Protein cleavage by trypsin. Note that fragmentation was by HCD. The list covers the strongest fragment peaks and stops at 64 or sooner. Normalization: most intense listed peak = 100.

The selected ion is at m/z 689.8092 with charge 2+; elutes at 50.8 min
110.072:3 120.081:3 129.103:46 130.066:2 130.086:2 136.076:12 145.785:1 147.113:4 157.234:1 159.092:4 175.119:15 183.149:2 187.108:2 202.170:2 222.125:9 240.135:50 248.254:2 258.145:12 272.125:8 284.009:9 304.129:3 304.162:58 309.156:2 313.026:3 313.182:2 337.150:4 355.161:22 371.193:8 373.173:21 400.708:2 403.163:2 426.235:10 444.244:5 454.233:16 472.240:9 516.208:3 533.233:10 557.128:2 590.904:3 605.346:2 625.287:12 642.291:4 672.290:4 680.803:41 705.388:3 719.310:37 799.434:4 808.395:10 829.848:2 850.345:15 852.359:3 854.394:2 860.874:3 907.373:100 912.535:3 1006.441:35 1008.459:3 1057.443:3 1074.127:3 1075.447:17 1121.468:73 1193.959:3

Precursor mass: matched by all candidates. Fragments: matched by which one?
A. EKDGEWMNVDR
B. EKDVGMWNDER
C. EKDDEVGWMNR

B

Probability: 0.99
Fragment ions: 175.119 [y1 +R] | 304.162 [y2 +E] | 533.233 [y4 +ND] | 719.310 [y5 +W] | 850.345 [y6 +M] | 907.373 [y7 +G] | 1006.441 [y8 +V] | 1121.468 [y9 +D] | 625.287 [y10(2+) +K] | 258.145 [b2 +EK] | 373.173 [b3 +D] | 472.240 [b4 +V] | 1075.447 [b9] | 516.208 [y4-NH3] | 240.135 [b2-H2O] | 355.161 [b3-H2O] | 454.233 [b4-H2O] | 642.291 [b6-H2O] | 1057.443 [b9-H2O] | 444.244 [a4] | 680.803 [p-H2O(2+)] | 272.125 [DVG internal] | 403.163 [DVGM internal] | 159.092 [imm(W)]